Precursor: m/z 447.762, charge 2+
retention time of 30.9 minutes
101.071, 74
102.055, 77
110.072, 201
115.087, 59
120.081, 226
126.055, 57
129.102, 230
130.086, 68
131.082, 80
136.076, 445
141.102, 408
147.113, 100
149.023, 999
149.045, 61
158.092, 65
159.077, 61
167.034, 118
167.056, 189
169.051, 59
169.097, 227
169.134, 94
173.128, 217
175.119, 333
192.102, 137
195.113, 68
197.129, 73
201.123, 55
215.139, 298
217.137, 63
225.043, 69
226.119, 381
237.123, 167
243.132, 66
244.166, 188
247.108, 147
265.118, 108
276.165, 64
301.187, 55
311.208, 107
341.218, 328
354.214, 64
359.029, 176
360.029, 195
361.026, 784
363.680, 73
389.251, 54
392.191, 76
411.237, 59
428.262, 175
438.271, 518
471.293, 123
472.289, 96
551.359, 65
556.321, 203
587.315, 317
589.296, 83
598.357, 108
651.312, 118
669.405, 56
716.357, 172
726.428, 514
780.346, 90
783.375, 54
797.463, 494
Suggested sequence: PAGLQGPVR
Estimated confidence: very high, 99%
Molecular formula: C39H67N13O11
Calculated mass: 893.5083 Da
Bonds covered: 6 of 8
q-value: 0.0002
Peak assignments: 175.119 -> y1+; 428.262 -> y4+; 556.321 -> y5+; 669.405 -> y6+; 726.428 -> y7+; 797.463 -> y8+; 169.097 -> b2+; 226.119 -> b3+; 158.092 -> y1-NH3+; 354.214 -> y3-NH3+; 411.237 -> y4-NH3+; 141.102 -> a2+; 101.071 -> immonium Q

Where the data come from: Sample species: Drosophila melanogaster. Cleavage enzyme: trypsin. Setup: Q Exactive, HCD.